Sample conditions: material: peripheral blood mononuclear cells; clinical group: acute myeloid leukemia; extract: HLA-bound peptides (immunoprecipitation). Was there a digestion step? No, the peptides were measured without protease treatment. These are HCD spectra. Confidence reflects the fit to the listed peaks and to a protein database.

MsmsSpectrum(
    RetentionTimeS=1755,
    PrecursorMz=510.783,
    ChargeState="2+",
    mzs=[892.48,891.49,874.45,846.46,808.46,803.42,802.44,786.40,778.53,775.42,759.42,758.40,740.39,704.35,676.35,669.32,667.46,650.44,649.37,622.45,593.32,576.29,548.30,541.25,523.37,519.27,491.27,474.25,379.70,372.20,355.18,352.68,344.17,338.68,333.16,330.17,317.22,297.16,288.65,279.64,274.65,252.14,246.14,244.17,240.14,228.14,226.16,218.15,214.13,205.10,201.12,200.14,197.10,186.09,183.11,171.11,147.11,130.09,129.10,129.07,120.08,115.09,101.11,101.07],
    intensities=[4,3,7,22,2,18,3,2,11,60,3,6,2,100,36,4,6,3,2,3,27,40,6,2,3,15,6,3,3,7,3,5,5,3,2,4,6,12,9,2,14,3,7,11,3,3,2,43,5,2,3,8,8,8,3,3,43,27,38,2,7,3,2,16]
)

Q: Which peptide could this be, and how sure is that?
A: GRGTFGQVAK
Estimated probability: 99%
Alternative assignments: none close

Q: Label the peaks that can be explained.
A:
- Q immonium, 101.07
- K immonium, 101.11
- F immonium, 120.08
- y(1)-H2O, 129.10
- y(1)-NH3, 130.09
- y(1), 147.11
- internal VA, 171.11
- internal GQ, 186.09
- b(2)-NH3, 197.10
- y(2)-H2O, 200.14
- y(2)-NH3, 201.12
- internal FG, 205.10
- b(2), 214.13
- y(2), 218.15
- internal QV, 228.14
- b(6)-H2O++, 279.64
- b(6)++, 288.65
- y(3), 317.22
- internal FGQ, 333.16
- b(7)-NH3++, 344.17
- b(7)++, 352.68
- b(4)-NH3, 355.18
- b(4), 372.20
- a(5), 491.27
- b(5), 519.27
- a(6), 548.30
- b(6), 576.29
- y(6), 649.37
- a(7), 676.35
- b(7), 704.35
- a(8), 775.42
- b(8), 803.42
- a(9), 846.46
- b(9), 874.45

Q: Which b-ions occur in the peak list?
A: b2, b4, b5, b6, b7, b8 and b9.

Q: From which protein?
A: Homeodomain-interacting protein kinase 1 (HIPK1, Q86Z02), residues 197 to 206.